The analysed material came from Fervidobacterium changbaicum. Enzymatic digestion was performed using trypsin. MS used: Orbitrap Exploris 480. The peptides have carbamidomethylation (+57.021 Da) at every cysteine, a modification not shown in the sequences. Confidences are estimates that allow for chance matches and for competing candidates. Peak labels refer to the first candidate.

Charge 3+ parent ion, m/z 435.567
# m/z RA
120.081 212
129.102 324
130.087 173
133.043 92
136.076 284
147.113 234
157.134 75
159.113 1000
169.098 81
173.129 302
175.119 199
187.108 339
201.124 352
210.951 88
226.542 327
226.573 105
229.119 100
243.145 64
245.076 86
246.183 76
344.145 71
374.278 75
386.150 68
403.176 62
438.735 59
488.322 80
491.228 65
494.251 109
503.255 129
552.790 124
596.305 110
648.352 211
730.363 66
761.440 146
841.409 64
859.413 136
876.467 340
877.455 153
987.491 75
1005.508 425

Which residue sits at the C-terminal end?
K (lysine).

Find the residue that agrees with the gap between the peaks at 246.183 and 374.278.
gap=128.095; residue=lysine (K); residue mass=128.095

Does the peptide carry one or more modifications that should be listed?
No, none to report.

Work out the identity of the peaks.
  147.11 y1
  246.18 y2
  374.28 y3
  488.32 y4
  648.35 y5
  761.44 y6
  876.47 y7
  438.74 y7++
  1005.51 y8
  503.26 y8++
  552.79 y9++
  596.31 y10++
  201.12 b2
  129.10 y1-H2O
  130.09 y1-NH3
  987.49 y8-H2O
  494.25 y8-H2O++
  173.13 a2
  159.11 internal SV-CO
  169.10 internal SV-H2O
  187.11 internal SV
  229.12 internal VE
  243.15 internal NK
  245.08 internal ED
  344.15 internal VED
  403.18 internal CNK
  133.04 immonium C(cam)

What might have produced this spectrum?
LSVEDLCNKVK (almost certain)

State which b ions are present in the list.
b2.

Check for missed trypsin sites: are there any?
It contains 1, located after K9.